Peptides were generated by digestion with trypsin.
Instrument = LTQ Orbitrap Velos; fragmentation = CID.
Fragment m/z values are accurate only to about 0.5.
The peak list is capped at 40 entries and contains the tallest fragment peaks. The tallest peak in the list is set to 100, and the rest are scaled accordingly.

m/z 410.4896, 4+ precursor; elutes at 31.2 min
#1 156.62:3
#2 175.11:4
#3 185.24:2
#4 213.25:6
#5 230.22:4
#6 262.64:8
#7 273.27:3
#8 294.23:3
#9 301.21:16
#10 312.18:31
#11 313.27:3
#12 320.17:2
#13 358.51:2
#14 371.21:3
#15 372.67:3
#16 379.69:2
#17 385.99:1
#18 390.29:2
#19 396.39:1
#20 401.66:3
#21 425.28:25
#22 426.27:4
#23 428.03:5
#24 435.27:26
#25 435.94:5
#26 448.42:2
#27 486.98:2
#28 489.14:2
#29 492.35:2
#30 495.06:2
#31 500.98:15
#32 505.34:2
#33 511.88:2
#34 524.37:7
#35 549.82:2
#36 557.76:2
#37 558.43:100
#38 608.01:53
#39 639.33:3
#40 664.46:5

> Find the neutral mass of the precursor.
Taking the proton mass 1.00728 off the m/z and then multiplying by 4 gives 1637.929 Da.

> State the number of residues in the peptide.
11 residues in total.

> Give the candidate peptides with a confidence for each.
[TMT6plex]-RILEQMDVIHR
Estimated confidence: secure, 99%
Lower-ranked matches: none in contention

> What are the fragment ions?
b7^2+ at 558.43, b8^2+ at 608.01, y2 at 312.18, b5^2+ at 435.27, y3 at 425.28, b6^2+ at 500.98, y4^2+ at 262.64, y4 at 524.37, b9^2+ at 664.46, y1 at 175.11, y5 at 639.33, b4^2+ at 371.21, y2^2+ at 156.62